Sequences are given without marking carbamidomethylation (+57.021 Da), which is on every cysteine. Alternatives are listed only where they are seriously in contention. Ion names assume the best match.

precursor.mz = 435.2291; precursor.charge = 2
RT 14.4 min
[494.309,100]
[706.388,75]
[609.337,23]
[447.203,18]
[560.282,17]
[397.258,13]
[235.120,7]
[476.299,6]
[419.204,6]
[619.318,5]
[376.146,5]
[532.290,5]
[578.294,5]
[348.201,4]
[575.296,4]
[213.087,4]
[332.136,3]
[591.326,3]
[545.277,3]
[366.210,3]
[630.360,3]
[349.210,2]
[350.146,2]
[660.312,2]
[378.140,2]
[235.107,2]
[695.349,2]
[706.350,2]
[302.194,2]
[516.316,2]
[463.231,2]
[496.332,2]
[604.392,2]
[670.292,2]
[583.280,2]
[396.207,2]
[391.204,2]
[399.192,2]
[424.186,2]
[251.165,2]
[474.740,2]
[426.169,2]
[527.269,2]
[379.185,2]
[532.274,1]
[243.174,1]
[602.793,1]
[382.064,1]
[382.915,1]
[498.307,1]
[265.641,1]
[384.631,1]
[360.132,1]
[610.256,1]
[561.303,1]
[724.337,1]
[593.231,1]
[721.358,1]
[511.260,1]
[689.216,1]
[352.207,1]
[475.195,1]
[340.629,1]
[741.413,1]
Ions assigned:
- 397.258: y3
- 494.309: y4
- 609.337: y5
- 706.388: y6
- 376.146: b3
- 610.256: b5
- 243.174: y2-NH3
- 476.299: y4-H2O
- 591.326: y5-H2O
- 213.087: internal PD
- 235.120: internal PH
- 348.201: internal PHI
- 350.146: internal DPH
- 463.231: internal DPHI
- 560.282: internal PDPHI
Candidate sequences:
1. YPDPHIK, probability 99%
Error: -0.8 ppm | Explained intensity: 70% | Bond coverage: 5 of 6 | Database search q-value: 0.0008 | Order not shown by the fragments: I6-K7

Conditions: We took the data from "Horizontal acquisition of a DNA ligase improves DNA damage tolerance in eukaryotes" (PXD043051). Species sampled: Adineta vaga. Sample conditions: material: whole animal soluble protein extract. Protease for the digest: trypsin. What were the spectra measured on? timsTOF Pro.